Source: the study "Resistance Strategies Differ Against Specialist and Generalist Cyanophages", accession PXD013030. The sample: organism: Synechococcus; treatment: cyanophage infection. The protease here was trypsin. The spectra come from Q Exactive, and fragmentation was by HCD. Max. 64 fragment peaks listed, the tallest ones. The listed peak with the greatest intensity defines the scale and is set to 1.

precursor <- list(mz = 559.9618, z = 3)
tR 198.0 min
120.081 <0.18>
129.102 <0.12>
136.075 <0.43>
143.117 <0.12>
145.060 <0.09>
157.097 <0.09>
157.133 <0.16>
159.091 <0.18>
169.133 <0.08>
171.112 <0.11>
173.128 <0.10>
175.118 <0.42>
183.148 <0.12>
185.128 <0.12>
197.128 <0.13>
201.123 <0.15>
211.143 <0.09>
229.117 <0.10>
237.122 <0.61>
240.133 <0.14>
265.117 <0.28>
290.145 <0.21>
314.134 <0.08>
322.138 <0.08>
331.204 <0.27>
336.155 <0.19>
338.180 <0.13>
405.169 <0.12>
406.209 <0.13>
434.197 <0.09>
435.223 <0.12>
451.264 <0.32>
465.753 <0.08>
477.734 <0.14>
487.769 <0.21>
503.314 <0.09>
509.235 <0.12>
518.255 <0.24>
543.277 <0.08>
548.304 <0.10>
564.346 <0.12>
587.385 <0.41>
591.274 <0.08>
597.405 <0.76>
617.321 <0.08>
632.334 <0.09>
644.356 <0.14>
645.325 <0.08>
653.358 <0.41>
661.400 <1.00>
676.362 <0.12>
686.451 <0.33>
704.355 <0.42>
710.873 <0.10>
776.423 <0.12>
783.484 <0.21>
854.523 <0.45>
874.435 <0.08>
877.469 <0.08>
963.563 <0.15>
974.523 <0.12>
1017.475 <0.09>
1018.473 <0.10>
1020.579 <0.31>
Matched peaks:
* 175.118 = y1 +R
* 338.180 = y2 +Y
* 451.264 = y3 +I
* 564.346 = y4 +L
* 661.400 = y5 +P
* 331.204 = y5 2+
* 776.423 = y6 +D
* 877.469 = y7 +T
* 974.523 = y8 +P
* 487.769 = y8 2+
* 710.873 = y12 2+
* 145.060 = b2 +GS
* 591.274 = b6
* 704.355 = b7 +I
* 1017.475 = b10 +PTD
* 240.133 = b3-H2O
* 676.362 = a7
* 314.134 = int. PTD
* 136.075 = immonium Y
* 1018.473 = b10 isotope
Best candidate: GSLDPVIPTDPLIYR with a sodium ion in place of a proton (+21.982 Da) (unlocalised)
ID confidence: 0.90
Measured neutral mass: 1676.864 Da